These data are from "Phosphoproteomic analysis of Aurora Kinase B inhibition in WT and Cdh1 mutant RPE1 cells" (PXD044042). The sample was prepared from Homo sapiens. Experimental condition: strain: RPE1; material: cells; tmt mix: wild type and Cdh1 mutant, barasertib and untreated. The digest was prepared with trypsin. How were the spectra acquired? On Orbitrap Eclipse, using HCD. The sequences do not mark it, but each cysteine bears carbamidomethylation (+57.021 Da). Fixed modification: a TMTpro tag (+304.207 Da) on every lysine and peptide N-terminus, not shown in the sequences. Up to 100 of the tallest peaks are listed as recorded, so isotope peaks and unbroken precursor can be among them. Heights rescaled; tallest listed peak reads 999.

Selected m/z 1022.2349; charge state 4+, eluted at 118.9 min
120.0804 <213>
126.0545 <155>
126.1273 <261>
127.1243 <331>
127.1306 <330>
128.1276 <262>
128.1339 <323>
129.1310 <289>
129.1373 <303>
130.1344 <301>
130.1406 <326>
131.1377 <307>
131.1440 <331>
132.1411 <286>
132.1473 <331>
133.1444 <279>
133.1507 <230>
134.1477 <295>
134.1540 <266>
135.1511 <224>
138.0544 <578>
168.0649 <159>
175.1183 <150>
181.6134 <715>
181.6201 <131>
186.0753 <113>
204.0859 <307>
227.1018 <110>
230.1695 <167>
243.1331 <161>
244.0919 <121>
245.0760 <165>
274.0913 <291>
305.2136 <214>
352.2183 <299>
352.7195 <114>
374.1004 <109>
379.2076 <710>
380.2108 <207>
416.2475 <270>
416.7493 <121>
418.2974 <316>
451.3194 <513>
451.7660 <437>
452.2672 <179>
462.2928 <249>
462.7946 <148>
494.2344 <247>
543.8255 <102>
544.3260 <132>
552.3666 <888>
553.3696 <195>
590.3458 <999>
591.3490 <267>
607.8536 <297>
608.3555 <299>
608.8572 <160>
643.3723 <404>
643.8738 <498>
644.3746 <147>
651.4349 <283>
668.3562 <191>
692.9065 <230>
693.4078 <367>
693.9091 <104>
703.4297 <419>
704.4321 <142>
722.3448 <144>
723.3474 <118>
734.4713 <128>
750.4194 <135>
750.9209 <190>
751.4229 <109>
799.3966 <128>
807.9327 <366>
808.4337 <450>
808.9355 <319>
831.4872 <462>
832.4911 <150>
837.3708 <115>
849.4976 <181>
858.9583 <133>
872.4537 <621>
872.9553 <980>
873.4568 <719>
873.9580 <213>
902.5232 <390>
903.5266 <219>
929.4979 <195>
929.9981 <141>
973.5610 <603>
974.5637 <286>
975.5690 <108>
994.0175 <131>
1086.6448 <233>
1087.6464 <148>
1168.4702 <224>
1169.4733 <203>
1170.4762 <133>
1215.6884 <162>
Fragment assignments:
y_1+ +R 175.12
y_3+ +GF 379.21
y_4+ +D 494.23
y_6+ +ID 722.34
y_7+ +D 837.37
y_10+ +SED 1168.47
b_3++ +KAD 462.29
b_4+ +Y 1086.64
b_4++ 543.83
b_5++ +Q 607.85
b_6++ +A 643.37
b_7++ +V 692.91
b_8++ +D 750.42
b_9++ +D 807.93
b_10++ +E 872.45
immonium F 120.08
tag ion 305.21
reporter ion 126.13
reporter ion 127.12
reporter ion 127.13
reporter ion 128.13
reporter ion 128.13
reporter ion 129.13
reporter ion 129.14
reporter ion 130.13
reporter ion 130.14
reporter ion 131.14
reporter ion 131.14
reporter ion 132.14
reporter ion 132.15
reporter ion 133.14
reporter ion 133.15
reporter ion 134.15
reporter ion 134.15
reporter ion 135.15
y_3+ iso1 380.21
b_3++ iso1 462.79
b_4++ iso1 544.33
b_5++ iso1 608.36
b_5++ iso2 608.86
b_6++ iso1 643.87
b_6++ iso2 644.37
b_7++ iso1 693.41
b_7++ iso2 693.91
y_6+ iso1 723.35
b_8++ iso1 750.92
b_8++ iso2 751.42
b_9++ iso1 808.43
b_9++ iso2 808.94
b_10++ iso1 872.96
b_10++ iso2 873.46
b_10++ iso3 873.96
b_4+ iso1 1087.65
y_10+ iso1 1169.47
y_10+ iso2 1170.48
Best candidate: KADYQAVDDEIEANLEEFDISEDDIDDGFR via the M+1 peak [0.50]; KADYQAVDDEIEAN(+0.98)LEEFDISEDDIDDGFR [0.35]
Neutral mass: 4084.910 Da (M+1 peak)